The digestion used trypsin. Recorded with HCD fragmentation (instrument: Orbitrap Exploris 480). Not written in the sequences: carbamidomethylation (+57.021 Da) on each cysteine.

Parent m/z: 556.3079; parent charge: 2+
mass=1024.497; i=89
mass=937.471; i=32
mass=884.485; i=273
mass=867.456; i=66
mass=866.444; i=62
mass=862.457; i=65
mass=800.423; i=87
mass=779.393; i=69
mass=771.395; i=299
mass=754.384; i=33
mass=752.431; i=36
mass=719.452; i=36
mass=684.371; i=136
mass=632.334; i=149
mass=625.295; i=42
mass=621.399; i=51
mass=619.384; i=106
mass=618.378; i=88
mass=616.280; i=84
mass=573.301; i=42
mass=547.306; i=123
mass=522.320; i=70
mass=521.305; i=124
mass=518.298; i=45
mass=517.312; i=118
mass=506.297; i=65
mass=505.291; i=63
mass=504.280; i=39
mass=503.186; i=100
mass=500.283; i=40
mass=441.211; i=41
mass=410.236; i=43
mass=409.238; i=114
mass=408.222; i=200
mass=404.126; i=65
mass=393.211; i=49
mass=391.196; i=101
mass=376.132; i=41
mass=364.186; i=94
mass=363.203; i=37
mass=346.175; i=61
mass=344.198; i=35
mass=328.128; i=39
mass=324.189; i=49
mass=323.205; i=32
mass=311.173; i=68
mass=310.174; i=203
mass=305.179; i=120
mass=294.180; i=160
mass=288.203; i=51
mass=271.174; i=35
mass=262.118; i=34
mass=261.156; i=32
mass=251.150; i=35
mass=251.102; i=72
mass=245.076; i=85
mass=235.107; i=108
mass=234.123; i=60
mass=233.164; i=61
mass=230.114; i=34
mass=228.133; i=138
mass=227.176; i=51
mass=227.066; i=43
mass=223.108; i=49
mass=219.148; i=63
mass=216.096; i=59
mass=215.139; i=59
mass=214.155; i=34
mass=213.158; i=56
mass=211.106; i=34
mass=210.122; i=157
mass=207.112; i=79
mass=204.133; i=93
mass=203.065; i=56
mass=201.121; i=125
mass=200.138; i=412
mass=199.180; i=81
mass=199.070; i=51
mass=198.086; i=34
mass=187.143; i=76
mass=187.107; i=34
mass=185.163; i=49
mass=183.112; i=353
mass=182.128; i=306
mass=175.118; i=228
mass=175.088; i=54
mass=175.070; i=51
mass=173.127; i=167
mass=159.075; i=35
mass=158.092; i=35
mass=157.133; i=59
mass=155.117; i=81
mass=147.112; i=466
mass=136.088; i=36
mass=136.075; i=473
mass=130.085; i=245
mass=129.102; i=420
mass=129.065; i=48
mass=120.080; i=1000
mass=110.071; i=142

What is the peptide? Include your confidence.
QVLSYLNFK
Chance of being right: 99%
Runners-up: none found

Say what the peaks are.
120.08 is imm. F, 129.10 is y1-H2O, 130.09 is y1-NH3, 136.08 is imm. Y, 147.11 is y1, 173.13 is int LS-CO, 183.11 is int LS-H2O, 185.16 is int VL-CO, 200.14 is a2, 201.12 is int LS, 210.12 is b2-H2O, 211.11 is b2-NH3, 213.16 is int VL, 223.11 is int SY-CO, 228.13 is b2, 234.12 is int NF-CO, 251.10 is int SY, 261.16 is y4(2+), 262.12 is int NF, 294.18 is y2, 323.21 is b3-H2O, 324.19 is b3-NH3, 346.18 is int LSY-H2O, 364.19 is int LSY, 391.20 is y3-NH3, 408.22 is y3, 410.24 is b4-H2O, 504.28 is y4-NH3, 521.31 is y4, 547.31 is parent-H2O(2+), 573.30 is b5-H2O, 684.37 is y5, 771.40 is y6, 800.42 is b7-H2O, 867.46 is y7-NH3, 884.49 is y7

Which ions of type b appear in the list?
b2.

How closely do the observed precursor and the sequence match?
The theoretical value, m/z 556.3109, yields a relative error of -5.5 ppm.

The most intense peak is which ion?
m/z 120.080 is identified as imm. F, representing the immonium ion of phenylalanine.

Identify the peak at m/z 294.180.
The signal at m/z 294.180 is annotated y2: the last 2 residues (FK), charge 1+.